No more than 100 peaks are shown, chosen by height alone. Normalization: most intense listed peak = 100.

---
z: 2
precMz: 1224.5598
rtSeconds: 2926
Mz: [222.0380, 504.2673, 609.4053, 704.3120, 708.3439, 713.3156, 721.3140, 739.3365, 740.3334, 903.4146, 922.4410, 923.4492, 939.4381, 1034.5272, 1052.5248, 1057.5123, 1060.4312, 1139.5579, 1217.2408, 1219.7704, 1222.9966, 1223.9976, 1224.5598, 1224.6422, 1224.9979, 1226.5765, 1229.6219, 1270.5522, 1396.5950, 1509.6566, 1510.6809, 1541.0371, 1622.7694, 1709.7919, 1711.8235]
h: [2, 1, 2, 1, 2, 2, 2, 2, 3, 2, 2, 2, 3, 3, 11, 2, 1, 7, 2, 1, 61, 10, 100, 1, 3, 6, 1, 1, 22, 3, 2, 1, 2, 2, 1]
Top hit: AYSSGSSVSLISPDEMEGFEDIK
Confidence in the match: 0.90
Modified residues: none
Elemental formula: C105H162N24O41S
Error: +0.0 ppm
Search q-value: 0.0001
Measured neutral mass: 2447.105 Da
Order not shown by the fragments: A1-V8, P13-E17, G18-F19, E20-K23
Fragment matches:
y4: 504.2673
y6: 708.3439
b8-H2O: 721.3140
b8: 739.3365
b10: 939.4381
b11-H2O: 1034.5272
b11: 1052.5248
b12: 1139.5579
precursor(2+): 1224.5598
y12: 1396.5950
y13: 1509.6566
y14: 1622.7694
y15: 1709.7919

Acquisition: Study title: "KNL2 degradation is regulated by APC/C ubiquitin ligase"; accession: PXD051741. Material from Arabidopsis thaliana was analysed. Conditions of this sample: extract: IgG bead affinity purification, in-gel tryptic digest. The digesting enzyme was trypsin. Measured on maXis.